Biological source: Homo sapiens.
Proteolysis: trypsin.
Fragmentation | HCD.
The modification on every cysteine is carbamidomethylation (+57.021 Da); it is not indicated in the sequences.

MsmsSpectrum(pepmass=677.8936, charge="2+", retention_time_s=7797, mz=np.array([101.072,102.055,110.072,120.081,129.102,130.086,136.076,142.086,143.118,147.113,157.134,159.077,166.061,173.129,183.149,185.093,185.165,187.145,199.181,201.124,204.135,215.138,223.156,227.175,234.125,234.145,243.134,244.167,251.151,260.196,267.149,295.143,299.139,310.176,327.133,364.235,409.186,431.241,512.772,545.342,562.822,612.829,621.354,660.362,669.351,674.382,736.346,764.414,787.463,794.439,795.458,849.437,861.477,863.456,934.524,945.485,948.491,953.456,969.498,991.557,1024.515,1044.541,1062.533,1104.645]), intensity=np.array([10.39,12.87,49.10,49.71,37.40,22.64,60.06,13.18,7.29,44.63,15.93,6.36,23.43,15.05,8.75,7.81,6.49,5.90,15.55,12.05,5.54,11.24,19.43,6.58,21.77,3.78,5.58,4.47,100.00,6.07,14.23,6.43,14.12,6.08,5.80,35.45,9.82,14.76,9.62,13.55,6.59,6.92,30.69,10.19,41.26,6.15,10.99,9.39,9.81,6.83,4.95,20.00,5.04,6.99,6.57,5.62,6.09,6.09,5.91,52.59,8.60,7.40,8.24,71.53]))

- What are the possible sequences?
  LHLGFIEIREK
How sure: 99%
Also possible: -

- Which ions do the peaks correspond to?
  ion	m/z
y1+	147.11
y4+	545.34
y5+	674.38
y6+	787.46
y8+	991.56
y9+	1104.65
y10++	621.35
b2+	251.15
b3+	364.24
y1-H2O+	129.10
y1-NH3+	130.09
a2+	223.16
int(IE-CO)	215.14
int(IE)	243.13
Imm-E	102.06
Imm-H	110.07
Imm-F	120.08

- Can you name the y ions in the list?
  y1, y4, y5, y6, y8, y9 and y10.

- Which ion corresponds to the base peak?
  The m/z 251.151 peak is b2+, meaning the first 2 residues (LH), charge 1+.

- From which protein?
  Putative RNA-binding protein Luc7-like 2 (LUC7L2, Q9Y383), residues 214 to 224.

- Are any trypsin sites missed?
  1 missed, following R9.